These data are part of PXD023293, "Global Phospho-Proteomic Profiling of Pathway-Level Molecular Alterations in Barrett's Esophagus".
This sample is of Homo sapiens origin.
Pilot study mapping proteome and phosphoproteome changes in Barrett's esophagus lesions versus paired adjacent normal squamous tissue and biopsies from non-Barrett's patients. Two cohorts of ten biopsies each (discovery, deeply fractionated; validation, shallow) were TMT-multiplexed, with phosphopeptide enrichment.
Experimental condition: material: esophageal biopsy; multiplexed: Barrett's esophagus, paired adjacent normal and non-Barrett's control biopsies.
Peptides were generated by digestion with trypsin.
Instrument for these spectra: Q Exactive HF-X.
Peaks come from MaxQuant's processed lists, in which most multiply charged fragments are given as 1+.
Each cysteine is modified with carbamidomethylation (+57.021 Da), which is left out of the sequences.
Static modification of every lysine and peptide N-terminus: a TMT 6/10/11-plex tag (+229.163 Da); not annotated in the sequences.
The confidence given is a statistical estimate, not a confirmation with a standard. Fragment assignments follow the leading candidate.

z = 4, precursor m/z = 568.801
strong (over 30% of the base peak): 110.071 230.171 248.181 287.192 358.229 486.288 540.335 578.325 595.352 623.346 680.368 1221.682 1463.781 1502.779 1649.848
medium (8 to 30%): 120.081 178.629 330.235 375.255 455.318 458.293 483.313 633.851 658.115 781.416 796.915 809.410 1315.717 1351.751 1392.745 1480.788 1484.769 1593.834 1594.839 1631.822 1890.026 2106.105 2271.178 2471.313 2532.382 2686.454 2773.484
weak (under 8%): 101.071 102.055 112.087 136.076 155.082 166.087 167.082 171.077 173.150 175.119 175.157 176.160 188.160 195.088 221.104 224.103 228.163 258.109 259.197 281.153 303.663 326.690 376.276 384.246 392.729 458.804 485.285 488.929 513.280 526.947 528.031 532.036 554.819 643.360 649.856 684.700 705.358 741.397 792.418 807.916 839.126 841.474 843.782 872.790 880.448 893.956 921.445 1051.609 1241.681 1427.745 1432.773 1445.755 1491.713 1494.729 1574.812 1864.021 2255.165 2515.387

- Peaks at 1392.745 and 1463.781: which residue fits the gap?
  Subtraction gives 71.036, which matches the residue mass of alanine (A) (71.037).

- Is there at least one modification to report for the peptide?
  No modifications to list.

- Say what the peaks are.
  166.09 y1 | 921.45 y7 | 1392.75 y9 | 1463.78 y10 | 796.92 y11++ | 1649.85 y12 | 893.96 y13++ | 358.23 b1 | 486.29 b2 | 623.35 b3 | 680.37 b4 | 809.41 b5 | 880.45 b6 | 1351.75 b8 | 1480.79 b9 | 1594.84 b10 | 1864.02 b12 | 1574.81 y11-H2O | 1631.82 y12-H2O | 303.66 b3-NH3++ | 330.24 a1 | 458.29 a2 | 595.35 a3 | 781.42 a5 | 195.09 internal-HG | 258.11 internal-GEA | 513.28 internal-ENIR | 101.07 imm. Q | 102.06 imm. E | 110.07 imm. H | 112.09 imm. R-NH3 | 120.08 imm. F | 230.17 tag ion

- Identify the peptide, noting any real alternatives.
  QQHGEANKENIRQDF
ID confidence: 99%

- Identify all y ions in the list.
  y1, y7, y9, y10, y11, y12 and y13.

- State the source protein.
  Pre-mRNA-splicing factor SPF27 (BCAS2, O75934), residues 211 to 225.

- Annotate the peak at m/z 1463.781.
  It is y10 at m/z 1463.781: the last 10 residues (ANKENIRQDF), charge 1+.

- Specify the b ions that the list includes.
  b1, b2, b3, b4, b5, b6, b8, b9, b10 and b12.